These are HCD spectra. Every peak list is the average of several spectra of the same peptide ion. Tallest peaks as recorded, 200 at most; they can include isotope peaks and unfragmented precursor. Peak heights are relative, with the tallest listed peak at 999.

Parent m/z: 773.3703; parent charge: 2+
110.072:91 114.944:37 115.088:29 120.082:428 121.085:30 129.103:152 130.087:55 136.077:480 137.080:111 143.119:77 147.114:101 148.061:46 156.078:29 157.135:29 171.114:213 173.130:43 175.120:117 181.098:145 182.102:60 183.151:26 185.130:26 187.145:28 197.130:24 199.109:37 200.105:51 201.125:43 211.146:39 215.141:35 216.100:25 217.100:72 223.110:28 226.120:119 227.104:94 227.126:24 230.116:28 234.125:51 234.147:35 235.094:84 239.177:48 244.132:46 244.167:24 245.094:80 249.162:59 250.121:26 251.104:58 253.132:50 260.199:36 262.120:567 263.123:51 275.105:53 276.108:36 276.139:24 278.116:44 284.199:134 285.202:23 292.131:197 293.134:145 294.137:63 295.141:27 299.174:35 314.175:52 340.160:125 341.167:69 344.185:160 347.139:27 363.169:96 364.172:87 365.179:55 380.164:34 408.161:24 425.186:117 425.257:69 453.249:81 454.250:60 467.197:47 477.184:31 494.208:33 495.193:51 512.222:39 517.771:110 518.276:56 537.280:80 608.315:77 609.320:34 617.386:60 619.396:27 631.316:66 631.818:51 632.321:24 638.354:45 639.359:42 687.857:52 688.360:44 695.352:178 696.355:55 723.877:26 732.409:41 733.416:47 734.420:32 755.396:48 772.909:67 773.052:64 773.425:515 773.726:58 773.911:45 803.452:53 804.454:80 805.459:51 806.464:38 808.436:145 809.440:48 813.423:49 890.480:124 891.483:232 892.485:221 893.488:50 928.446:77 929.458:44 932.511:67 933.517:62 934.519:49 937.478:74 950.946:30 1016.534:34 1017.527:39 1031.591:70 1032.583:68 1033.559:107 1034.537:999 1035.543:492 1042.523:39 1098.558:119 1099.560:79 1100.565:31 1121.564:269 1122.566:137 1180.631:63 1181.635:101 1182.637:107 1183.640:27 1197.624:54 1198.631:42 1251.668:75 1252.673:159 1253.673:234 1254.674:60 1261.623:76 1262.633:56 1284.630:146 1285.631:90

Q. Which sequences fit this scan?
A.
- FNYSPELSASFQR | 99%

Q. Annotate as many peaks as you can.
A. Imm-F (120.082); Imm-F isotope (121.085); Imm-Y (136.077); Imm-Y isotope (137.080); int. LS-CO (173.130); y1 (175.120); int. PE-CO (199.109); int. LS (201.125); int. YS-CO (223.110); int. PE (227.104); a2 (234.125); b2-NH3 (245.094); int. NY-CO (250.121); int. YS (251.104); b2 (262.120); b2 isotope (263.123); int. FQ (276.139); int. NY (278.116); int. SFQ (363.169); b3-NH3 (408.161); b3 (425.186); b4-H2O (494.208); b4-NH3 (495.193); b4 (512.222); y9++ (517.771); y9++ isotope (518.276); y4 (537.280); y5 (608.315); y5 isotope (609.320); y6 (695.352); y6 isotope (696.355); y7 (808.436); y7 isotope (809.440); y8 (937.478); y9 (1034.537); y9 isotope (1035.543); y10 (1121.564); y10 isotope (1122.566); y11 (1284.630); y11 isotope (1285.631)

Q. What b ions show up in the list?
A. b2, b3 and b4.

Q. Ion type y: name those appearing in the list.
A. y1, y4, y5, y6, y7, y8, y9, y10 and y11.